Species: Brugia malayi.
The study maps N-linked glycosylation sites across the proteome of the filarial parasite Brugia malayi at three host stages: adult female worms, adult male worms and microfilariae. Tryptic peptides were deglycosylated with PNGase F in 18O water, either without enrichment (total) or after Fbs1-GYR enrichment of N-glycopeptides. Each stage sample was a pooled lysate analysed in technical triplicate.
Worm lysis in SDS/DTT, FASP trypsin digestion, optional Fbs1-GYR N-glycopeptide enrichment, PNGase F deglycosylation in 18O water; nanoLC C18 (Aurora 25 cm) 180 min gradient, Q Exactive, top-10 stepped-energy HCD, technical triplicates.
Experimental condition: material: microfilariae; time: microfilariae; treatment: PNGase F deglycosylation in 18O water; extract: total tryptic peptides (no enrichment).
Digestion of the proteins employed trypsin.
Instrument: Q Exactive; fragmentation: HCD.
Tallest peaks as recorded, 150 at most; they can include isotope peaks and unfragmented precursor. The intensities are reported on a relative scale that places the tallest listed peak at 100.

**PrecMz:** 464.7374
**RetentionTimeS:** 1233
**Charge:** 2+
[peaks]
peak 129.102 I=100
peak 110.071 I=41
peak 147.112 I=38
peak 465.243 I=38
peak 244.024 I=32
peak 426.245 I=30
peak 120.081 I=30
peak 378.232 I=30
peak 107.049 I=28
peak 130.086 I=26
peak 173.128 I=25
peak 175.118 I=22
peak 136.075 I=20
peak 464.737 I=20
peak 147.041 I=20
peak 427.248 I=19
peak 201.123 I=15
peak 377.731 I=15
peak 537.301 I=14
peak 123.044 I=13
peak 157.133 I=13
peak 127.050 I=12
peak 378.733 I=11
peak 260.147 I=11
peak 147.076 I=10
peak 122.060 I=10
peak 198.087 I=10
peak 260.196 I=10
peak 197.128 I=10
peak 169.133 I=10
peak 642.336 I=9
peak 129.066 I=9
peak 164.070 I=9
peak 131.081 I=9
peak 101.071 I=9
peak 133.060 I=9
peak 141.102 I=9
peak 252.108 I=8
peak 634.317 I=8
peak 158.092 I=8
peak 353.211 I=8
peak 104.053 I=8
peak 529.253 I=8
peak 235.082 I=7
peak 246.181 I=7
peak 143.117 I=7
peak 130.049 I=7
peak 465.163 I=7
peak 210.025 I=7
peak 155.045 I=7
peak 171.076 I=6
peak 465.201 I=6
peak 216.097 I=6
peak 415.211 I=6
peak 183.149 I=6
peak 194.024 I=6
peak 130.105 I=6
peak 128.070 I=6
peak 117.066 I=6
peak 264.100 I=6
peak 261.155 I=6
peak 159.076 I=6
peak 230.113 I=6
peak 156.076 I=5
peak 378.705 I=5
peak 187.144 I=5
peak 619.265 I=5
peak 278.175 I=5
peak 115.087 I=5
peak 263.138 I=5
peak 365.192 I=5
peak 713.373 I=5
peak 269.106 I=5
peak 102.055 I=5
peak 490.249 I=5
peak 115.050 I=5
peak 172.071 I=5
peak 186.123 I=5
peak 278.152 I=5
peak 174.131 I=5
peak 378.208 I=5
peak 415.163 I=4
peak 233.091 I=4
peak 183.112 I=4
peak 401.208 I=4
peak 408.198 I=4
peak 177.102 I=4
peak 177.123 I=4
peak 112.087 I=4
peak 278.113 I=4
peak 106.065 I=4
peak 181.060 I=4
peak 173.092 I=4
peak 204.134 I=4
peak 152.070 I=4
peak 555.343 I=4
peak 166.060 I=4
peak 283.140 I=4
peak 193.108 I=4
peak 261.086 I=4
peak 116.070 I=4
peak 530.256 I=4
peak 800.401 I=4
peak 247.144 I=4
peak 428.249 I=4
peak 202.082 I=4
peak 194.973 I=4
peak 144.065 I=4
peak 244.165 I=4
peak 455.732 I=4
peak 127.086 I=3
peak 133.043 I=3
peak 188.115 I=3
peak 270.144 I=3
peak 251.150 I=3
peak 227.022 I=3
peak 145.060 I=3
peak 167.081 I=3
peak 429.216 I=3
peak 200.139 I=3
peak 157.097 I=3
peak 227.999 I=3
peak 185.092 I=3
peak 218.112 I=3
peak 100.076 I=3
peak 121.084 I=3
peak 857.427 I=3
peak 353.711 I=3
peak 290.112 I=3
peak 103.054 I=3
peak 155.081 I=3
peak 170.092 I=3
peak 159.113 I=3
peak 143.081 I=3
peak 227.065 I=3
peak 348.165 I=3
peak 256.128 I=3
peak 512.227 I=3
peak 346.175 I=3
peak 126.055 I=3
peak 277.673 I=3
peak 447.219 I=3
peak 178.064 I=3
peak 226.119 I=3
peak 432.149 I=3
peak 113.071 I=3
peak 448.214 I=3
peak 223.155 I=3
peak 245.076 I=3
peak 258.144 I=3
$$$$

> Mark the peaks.
147.11 -> y1 +K | 278.15 -> y2 +M | 415.21 -> y3 +H | 529.25 -> y4 +N | 642.34 -> y5 +L | 713.37 -> y6 +A | 800.40 -> y7 +S | 857.43 -> y8 +G | 429.22 -> y8^2+ | 129.07 -> b2 +AG | 216.10 -> b3 +S | 129.10 -> y1-18 | 130.09 -> y1-17 | 512.23 -> y4-17 | 198.09 -> b3-18 | 101.07 -> a2 | 455.73 -> precursor-18^2+ | 464.74 -> precursor^2+ | 104.05 -> imm M | 110.07 -> imm H | 130.11 -> y1-18 13C | 530.26 -> y4 13C

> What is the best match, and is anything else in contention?
AGSALNHMK, 99%

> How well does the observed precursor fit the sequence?
The theoretical m/z is 464.7371, which gives an error of +0.7 ppm.

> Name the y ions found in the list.
y1, y2, y3, y4, y5, y6, y7 and y8.

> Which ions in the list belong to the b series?
b2 and b3.